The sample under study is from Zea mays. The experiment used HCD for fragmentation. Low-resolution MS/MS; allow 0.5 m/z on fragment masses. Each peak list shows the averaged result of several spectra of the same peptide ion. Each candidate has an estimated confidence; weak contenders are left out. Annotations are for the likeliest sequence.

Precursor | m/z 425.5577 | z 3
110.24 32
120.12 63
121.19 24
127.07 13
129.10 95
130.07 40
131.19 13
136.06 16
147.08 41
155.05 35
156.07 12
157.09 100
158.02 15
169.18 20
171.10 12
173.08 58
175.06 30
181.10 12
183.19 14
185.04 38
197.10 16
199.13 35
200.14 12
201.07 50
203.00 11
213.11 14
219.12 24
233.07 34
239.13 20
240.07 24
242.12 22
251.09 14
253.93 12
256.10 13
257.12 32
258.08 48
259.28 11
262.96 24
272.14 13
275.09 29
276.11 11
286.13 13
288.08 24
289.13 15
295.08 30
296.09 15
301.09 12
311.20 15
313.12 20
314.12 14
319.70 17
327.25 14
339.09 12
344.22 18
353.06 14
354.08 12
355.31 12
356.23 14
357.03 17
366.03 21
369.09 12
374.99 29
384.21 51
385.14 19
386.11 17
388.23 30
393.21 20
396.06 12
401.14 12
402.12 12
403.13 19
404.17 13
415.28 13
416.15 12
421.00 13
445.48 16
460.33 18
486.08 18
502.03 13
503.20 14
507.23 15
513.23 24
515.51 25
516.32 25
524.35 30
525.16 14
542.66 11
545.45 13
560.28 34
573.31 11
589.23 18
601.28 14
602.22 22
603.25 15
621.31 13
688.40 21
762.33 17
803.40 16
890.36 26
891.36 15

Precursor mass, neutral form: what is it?
(m/z − 1.00728) × 3 = 1273.651 Da.

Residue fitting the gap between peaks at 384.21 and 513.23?
The gap amounts to 129.02; the matching residue is glutamate (E) at residue mass 129.04.

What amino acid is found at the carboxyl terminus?
The residue is lysine (K).

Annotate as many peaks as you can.
129.10 y1-H2O | 147.08 y1 | 157.09 b3^2+ | 257.12 y2-H2O or b5^2+ | 275.09 y2 | 313.12 b3 | 384.21 b4 | 388.23 y3 | 503.20 y4 | 513.23 b5 | 560.28 y5 | 762.33 y7

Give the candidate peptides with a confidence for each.
KALAESDGDLQK
Estimated probability: 0.99

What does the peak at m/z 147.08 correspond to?
The ion y1 accounts for m/z 147.08: the last residue (K), charge 1+.

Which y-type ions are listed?
y1, y2, y3, y4, y5 and y7.

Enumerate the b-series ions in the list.
b3, b4 and b5.